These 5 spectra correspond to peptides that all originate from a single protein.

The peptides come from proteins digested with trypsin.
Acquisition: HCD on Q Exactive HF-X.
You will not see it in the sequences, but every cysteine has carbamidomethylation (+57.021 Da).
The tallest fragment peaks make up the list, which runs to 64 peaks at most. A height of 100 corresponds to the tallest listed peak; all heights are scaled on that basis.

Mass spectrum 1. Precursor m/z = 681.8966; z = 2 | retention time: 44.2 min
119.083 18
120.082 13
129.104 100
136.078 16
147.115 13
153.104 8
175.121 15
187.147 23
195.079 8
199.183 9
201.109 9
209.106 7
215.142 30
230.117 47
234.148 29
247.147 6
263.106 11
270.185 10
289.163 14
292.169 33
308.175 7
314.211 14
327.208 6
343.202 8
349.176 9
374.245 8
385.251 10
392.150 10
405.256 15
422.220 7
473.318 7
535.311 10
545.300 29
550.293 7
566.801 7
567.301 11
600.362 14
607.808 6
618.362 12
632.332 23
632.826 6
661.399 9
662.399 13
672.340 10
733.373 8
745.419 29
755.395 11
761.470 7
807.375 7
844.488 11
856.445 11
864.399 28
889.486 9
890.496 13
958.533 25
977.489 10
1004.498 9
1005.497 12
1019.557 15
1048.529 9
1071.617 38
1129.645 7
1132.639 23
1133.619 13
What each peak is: y1-H2O at 129.104, Y immonium at 136.078, y1 at 147.115, y2 at 234.148, b2 at 292.169, int LNV at 327.208, y3 at 349.176, b3 at 405.256, y5 at 545.300, y11++ at 600.362, y6 at 632.332, y7 at 745.419, y8 at 844.488, y9 at 958.533, y10 at 1071.617, b10 at 1129.645
Best candidate: YKLNVLSPVDSK, probability 0.99

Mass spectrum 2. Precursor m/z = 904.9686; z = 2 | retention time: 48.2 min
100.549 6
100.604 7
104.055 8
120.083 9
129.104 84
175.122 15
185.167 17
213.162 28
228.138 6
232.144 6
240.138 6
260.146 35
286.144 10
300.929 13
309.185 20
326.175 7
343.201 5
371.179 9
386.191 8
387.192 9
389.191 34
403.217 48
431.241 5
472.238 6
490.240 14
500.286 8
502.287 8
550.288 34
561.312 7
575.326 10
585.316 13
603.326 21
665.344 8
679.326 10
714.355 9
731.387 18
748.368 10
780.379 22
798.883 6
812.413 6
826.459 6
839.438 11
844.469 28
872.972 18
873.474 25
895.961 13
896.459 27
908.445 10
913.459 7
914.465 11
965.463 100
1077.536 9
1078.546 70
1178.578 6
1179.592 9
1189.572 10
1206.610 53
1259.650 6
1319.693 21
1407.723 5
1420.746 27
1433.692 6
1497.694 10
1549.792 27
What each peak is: M immonium at 104.055, F immonium at 120.083, y1 at 175.122, b2 at 260.146, int TLQ at 343.201, b3-H2O at 371.179, y3-NH3 at 386.191, b3 at 389.191, y3 at 403.217, b4 at 490.240, y4 at 550.288, a5 at 575.326, b5-H2O at 585.316, b5 at 603.326, y5 at 679.326, b6-NH3 at 714.355, b6 at 731.387, y6 at 780.379, b7-H2O at 826.459, y14++ at 839.438, b7 at 844.469, parent-H2O++ at 895.961, parent-NH3++ at 896.459, y7 at 908.445, y8 at 965.463, y9 at 1078.546, y10-NH3 at 1189.572, y10 at 1206.610, b11 at 1259.650, y11 at 1319.693, y12 at 1420.746, y13 at 1549.792
Best candidate: MKETLQLGQTEFPMR, probability 0.99
Likely co-fragmented peptide: VLVGGGM[Oxidation]TYTFYAAQGR, charge 2, m/z 903.96; its peaks: b2 at 213.162, y2 at 232.144, y4 at 431.241, y6 at 665.344, y7 at 812.413, y8 at 913.459

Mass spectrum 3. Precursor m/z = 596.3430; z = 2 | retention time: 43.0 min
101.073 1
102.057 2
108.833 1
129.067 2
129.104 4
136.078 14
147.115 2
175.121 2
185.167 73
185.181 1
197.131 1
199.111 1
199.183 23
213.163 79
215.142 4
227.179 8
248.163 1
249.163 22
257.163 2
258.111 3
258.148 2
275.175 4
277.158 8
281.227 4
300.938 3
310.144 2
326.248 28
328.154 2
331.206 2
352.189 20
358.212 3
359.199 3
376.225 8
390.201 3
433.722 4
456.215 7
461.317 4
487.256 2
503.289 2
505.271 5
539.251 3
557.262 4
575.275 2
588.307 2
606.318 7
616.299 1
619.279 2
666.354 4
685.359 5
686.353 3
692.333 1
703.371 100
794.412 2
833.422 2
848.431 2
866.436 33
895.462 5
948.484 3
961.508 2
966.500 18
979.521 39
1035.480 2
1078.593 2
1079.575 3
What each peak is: Q immonium at 101.073, E immonium at 102.057, y1-H2O at 129.104, Y immonium at 136.078, y1 at 147.115, a2 at 185.167, int PT at 199.111, b2 at 213.163, y2 at 248.163, int LY-CO at 249.163, int EQ at 258.111, int LY at 277.158, int PTE-H2O at 310.144, b3 at 326.248, int PTE at 328.154, y6++ at 352.189, y3-H2O at 358.212, y3-NH3 at 359.199, y3 at 376.225, y7++ at 433.722, int PTEQ at 456.215, y4-H2O at 487.256, y4 at 505.271, int PTEQT at 557.262, y5-H2O at 588.307, y5 at 606.318, y6-H2O at 685.359, y6 at 703.371, y7-H2O at 848.431, y7 at 866.436, y8-H2O at 961.508, y8 at 979.521, y9 at 1078.593
Best candidate: LVLYPTEQTK, probability 0.99
Likely co-fragmented peptide: IIATQYLDQK, charge 2, m/z 596.84; its peaks: b2 at 227.179, y2 at 275.175, y3 at 390.201, y4 at 503.289, y5 at 666.354, y6 at 794.412, y7 at 895.462, y8 at 966.500

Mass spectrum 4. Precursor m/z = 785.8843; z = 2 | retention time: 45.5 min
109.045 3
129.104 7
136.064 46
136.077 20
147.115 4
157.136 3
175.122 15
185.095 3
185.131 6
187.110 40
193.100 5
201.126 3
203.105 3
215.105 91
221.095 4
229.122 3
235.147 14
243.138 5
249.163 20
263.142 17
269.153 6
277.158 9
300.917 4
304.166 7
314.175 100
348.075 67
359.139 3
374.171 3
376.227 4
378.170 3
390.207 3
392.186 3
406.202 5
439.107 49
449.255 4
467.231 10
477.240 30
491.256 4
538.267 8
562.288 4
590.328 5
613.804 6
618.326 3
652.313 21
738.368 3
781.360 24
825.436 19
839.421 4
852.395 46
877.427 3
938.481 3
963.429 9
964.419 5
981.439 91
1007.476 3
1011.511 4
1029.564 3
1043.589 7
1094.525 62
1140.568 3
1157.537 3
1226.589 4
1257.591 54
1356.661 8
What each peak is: Y immonium at 136.077, y1 at 175.122, a2 at 187.110, b2 at 215.105, int VY-CO at 235.147, int IE at 243.138, int YI-CO at 249.163, int VY at 263.142, int YI at 277.158, y2 at 304.166, b3 at 314.175, int VYI at 376.227, int YIE at 406.202, y3 at 467.231, b4 at 477.240, y4 at 538.267, b5 at 590.328, y5 at 652.313, y6 at 781.360, y7 at 852.395, y8-H2O at 963.429, y8-NH3 at 964.419, y8 at 981.439, y9 at 1094.525, y10 at 1257.591, y11 at 1356.661
Best candidate: DVVYIEAENAYER, probability 0.99

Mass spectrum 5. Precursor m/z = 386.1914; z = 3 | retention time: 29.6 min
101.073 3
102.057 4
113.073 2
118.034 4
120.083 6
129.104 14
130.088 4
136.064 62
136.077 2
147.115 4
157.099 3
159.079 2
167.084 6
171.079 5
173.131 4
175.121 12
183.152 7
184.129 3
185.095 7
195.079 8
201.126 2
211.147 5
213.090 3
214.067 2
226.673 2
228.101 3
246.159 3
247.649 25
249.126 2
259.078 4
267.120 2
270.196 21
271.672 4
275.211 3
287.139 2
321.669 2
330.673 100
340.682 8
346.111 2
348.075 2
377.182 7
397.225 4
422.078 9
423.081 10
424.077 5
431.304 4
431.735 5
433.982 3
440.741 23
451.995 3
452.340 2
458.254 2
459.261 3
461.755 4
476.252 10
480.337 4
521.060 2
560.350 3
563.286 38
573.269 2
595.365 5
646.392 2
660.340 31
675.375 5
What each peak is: a1 at 102.057, Y immonium at 136.077, y1 at 175.121, b2-CH4SO at 213.090, y3++ at 247.649, b2-H2O at 259.078, y5++ at 340.682, b3-H2O at 346.111, y6++ at 397.225, y7-H2O++ at 431.735, y7++ at 440.741
Best candidate: EM[Oxidation]SLADYRR, probability 0.98

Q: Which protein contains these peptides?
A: Isoleucine--tRNA ligase (ileS, A0AAW9KAK8, Carnobacterium maltaromaticum).

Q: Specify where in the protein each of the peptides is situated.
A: MKETLQLGQTEFPMR (3-17), EMSLADYRR (114-122), YKLNVLSPVDSK (339-350), DVVYIEAENAYER (724-736), LVLYPTEQTK (828-837).

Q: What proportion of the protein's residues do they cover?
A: Residues covered: 59; residues in the protein: 927; coverage: 6%.